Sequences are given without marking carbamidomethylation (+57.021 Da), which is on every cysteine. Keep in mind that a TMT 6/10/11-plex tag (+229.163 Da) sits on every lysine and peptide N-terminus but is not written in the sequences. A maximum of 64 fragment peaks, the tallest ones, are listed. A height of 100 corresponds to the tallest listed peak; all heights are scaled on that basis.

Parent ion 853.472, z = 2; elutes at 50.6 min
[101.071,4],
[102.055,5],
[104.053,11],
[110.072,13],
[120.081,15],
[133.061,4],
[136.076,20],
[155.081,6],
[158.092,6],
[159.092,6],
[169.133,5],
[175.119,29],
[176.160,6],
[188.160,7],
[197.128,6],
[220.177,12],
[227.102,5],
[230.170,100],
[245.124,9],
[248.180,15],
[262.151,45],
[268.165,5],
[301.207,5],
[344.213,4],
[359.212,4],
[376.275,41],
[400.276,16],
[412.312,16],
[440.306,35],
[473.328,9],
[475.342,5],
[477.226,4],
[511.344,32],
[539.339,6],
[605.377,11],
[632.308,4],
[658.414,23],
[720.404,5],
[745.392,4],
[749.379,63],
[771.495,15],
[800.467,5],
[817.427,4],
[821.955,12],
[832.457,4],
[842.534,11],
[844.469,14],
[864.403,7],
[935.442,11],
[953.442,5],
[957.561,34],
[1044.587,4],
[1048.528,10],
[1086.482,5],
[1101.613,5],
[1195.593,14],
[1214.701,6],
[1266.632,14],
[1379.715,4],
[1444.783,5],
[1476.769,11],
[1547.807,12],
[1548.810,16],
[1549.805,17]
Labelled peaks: y1 +R 175.119, y2 +S 262.151, y7 749.379, y8 +D 864.403, y9 +A 935.442, y10 +L 1048.528, y11 +F 1195.593, y12 +A 1266.632, y13 +I 1379.715, b2 +PI 440.306, b3 +A 511.344, b4 +F 658.414, b5 +L 771.495, b6 +A 842.534, b7 +D 957.561, b8 +S 1044.587, b9 +G 1101.613, b10 +L 1214.701, b12 +TE 1444.783, y1-17 158.092, y2-17 245.124, a2 412.312, precursor-18^2 844.469, immonium E 102.055, immonium F 120.081, whole tag 230.170
Ranked matches: {"PIAFLADSGLTESR": "99%"}
Modified residues: only the fixed ones
Chemical formula: C73[13C]4H125N18[15N]O24
Theoretical neutral mass: 1704.9249 Da
Backbone bonds with an ion: 12 of 13
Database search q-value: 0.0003
Protein's organism: Oceanidesulfovibrio marinus
Order not fixed by the main ion series: T11-E12

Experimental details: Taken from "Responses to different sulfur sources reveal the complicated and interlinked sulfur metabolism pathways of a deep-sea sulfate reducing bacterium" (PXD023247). Species: Oceanidesulfovibrio marinus. Recorded for this sample: run type: fraction series; strain: CS1; material: cells. The protease used was trypsin. The spectra come from Q Exactive Plus, and fragmentation was by HCD.